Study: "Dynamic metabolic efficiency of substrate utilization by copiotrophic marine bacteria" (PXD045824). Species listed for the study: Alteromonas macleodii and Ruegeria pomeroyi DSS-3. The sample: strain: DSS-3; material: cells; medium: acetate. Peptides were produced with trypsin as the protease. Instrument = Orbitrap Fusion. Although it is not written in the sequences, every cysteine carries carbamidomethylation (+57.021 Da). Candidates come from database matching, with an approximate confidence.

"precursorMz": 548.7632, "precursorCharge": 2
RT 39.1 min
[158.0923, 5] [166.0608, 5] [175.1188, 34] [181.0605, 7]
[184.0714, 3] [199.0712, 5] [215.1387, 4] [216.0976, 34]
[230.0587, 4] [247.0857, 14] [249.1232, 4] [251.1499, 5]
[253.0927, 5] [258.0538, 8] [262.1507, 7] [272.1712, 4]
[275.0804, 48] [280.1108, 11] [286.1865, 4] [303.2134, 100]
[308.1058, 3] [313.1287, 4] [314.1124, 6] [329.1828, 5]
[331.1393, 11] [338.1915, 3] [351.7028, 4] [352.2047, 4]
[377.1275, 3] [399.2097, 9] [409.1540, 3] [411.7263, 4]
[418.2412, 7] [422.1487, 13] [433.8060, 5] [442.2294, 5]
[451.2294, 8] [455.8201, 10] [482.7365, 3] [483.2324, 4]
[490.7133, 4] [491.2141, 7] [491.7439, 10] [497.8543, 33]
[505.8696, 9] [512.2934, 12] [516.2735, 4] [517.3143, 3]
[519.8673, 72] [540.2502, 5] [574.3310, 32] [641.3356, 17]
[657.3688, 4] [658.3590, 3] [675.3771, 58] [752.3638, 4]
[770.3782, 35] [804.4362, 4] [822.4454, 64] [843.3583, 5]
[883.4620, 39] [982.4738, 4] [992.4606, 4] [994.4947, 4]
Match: NCFTGVDKR
Assignment confidence: 99%
Elemental formula: C45H73N15O15S | Mass error: -1.2 ppm | Explained intensity: 52% | Bonds covered: 7 of 8 | From protein: Alanine--tRNA ligase (alaS, Q5LRU1) | Taxon: Ruegeria pomeroyi | Precursor neutral mass: 1095.512 Da
Annotated peaks:
- 303.2134: y2
- 822.4454: y7
- 675.3771: y6
- 275.0804: b2
- 175.1188: y1
- 574.3310: y5
- 247.0857: a2
- 422.1487: b3
- 280.1108: internal-CF-CO
- 491.7439: y8^2
- 258.0538: b2-NH3
- 418.2412: y3
- 540.2502: precursor-NH3^2
- 158.0923: y1-NH3
- 982.4738: y8
- 483.2324: y8-NH3^2
- 411.7263: y7^2
- 804.4362: y7-H2O
- 657.3688: y6-H2O
- 286.1865: y2-NH3
- 249.1232: internal-FT
- 338.1915: y6^2
- 482.7365: y8-H2O^2
- 409.1540: internal-CFT
- 308.1058: internal-CF